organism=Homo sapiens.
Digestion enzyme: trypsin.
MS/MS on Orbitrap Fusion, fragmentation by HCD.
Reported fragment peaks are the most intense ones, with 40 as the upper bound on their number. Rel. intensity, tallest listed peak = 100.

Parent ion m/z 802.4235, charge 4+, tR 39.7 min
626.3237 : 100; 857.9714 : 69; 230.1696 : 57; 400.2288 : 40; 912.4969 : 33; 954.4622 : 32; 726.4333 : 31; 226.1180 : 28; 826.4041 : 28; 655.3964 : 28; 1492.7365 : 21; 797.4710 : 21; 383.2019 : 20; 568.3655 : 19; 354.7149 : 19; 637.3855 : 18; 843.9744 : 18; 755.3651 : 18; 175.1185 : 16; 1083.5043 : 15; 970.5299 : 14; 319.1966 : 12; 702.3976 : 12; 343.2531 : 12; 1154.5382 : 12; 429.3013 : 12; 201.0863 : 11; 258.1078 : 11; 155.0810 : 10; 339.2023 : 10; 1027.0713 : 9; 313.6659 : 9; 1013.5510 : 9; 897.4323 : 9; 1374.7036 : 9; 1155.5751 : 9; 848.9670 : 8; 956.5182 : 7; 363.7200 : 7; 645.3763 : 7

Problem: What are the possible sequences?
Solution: (tmt)-LGPASAADTGSEAK(tmt)PGALAEGAAEPEPQR
Confidence: 0.99

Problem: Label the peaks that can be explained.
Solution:
y1 175.1185
y3 400.2288
y5 626.3237
y5²⁺ 313.6659
y6 755.3651
y7 826.4041
y8 897.4323
y9 954.4622
y10 1083.5043
y11 1154.5382
y15 1492.7365
b1 343.2531
b4 568.3655
b5 655.3964
b6 726.4333
b7 797.4710
b8 912.4969
b9 1013.5510
b14²⁺ 857.9714
b17²⁺ 970.5299
b18²⁺ 1027.0713
y3-NH3 383.2019
b5-H2O 637.3855
b14-H2O²⁺ 848.9670
internal GP 155.0810
internal EA 201.0863
internal PQ 226.1180
internal AAD 258.1078
internal PGAL 339.2023
internal AK(tmt) 429.3013
internal SEAK(tmt) 645.3763
tag ion 230.1696

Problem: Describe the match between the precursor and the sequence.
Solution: The deviation from the calculated m/z of 802.4228 is +0.9 ppm.

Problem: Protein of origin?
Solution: Telomeric repeat-binding factor 2-interacting protein 1 (TERF2IP, Q9NYB0), residues 101 to 129.

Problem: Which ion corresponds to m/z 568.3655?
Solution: m/z 568.3655 is due to b4, that is, the first 4 residues (LGPA), charge 1+.

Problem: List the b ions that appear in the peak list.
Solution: b1, b4, b5, b6, b7, b8, b9, b14, b17 and b18.